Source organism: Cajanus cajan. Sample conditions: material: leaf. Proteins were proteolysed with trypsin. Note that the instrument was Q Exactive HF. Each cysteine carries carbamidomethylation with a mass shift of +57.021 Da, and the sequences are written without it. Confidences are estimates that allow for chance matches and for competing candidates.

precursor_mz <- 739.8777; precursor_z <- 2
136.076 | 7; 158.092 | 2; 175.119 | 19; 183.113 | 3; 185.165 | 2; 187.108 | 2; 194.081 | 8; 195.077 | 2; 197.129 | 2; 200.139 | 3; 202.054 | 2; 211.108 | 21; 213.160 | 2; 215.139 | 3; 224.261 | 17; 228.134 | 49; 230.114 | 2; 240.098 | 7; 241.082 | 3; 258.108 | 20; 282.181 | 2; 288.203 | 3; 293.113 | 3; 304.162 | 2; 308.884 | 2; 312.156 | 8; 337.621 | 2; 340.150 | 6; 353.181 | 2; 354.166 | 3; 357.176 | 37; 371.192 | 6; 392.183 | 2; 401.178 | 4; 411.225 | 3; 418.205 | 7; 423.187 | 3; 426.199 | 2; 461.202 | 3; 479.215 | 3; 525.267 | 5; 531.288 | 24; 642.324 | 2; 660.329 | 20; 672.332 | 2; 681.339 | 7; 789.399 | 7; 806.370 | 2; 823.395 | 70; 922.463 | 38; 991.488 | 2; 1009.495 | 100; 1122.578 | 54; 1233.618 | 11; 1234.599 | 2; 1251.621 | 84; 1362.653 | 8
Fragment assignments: 175.119 (y1) | 304.162 (y2) | 418.205 (y3) | 531.288 (y4) | 660.329 (y5) | 823.395 (y6) | 922.463 (y7) | 1009.495 (y8) | 1122.578 (y9) | 1251.621 (y10) | 228.134 (b2) | 357.176 (b3) | 158.092 (y1-NH3) | 401.178 (y3-NH3) | 642.324 (y5-H2O) | 806.370 (y6-NH3) | 991.488 (y8-H2O) | 1233.618 (y10-H2O) | 1234.599 (y10-NH3) | 1362.653 (y11-NH3) | 681.339 (y11-H2O++) | 211.108 (b2-NH3) | 340.150 (b3-NH3) | 200.139 (a2) | 187.108 (internal-SV) | 230.114 (internal-QE-CO) | 240.098 (internal-QE-H2O) | 258.108 (internal-QE) | 293.113 (internal-YE) | 353.181 (internal-QEL-H2O) | 371.192 (internal-QEL) | 392.183 (internal-VYE) | 479.215 (internal-SVYE) | 136.076 (Y immonium)
Rank 1: VQELSVYEINER - firm
Mods: none
Molecular formula: C64H103N17O23
Calculated monoisotopic mass: 1477.7413 Da
Mass error: -0.3 ppm
Intensity explained: 88%
Cleavages seen: 10 of 11
Stretches of unproven order: V1-Q2